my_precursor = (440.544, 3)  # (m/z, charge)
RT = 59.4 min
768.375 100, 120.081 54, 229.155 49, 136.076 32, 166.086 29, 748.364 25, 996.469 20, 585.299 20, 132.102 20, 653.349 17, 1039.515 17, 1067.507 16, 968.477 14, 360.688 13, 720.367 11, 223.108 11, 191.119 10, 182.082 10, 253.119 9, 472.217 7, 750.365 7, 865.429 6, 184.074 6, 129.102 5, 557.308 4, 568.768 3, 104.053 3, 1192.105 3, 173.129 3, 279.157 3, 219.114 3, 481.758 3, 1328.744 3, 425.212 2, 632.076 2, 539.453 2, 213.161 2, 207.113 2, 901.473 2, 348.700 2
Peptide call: RQRPDDPMASF 0.99
PTMs: none; Formula: C55H86N18O18S; Intensity explained: 54%; Backbone bonds with an ion: 6 of 10; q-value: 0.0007; From protein: Pre-mRNA-splicing factor SLU7 (SLU7, O95391); Location: 573-583; Protein's organism: Homo sapiens; Measured neutral mass: 1318.610 Da; Residues the ladder does not order: R1-D5
Peaks accounted for:
768.375 100 (b6), 120.081 54 (F immonium), 229.155 49 (?), 136.076 32 (?), 166.086 29 (y1), 748.364 25 (?), 996.469 20 (b8), 585.299 20 (?), 132.102 20 (?), 653.349 17 (b5), 1039.515 17 (a9), 1067.507 16 (b9), 968.477 14 (a8), 360.688 13 (?), 720.367 11 (?), 223.108 11 (?), 191.119 10 (?), 182.082 10 (?), 253.119 9 (y2), 472.217 7 (?), 750.365 7 (b6-H2O), 865.429 6 (b7), 184.074 6 (?), 129.102 5 (?), 557.308 4 (?), 568.768 3 (b10-H2O++), 104.053 3 (M immonium), 1192.105 3 (?), 173.129 3 (?), 279.157 3 (?), 219.114 3 (?), 481.758 3 (?), 1328.744 3 (?), 425.212 2 (?), 632.076 2 (?), 539.453 2 (?), 213.161 2 (?), 207.113 2 (?), 901.473 2 (?), 348.700 2 (?)

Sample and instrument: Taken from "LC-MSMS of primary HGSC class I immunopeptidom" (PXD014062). Sampled organism(s): Homo sapiens. Experimental condition: material: ovarian tumor tissue; clinical group: high-grade serous ovarian carcinoma; extract: MHC class I immunoprecipitated peptides (W6/32). Protease treatment was omitted before the peptides were measured. The instrument used was Q Exactive HF.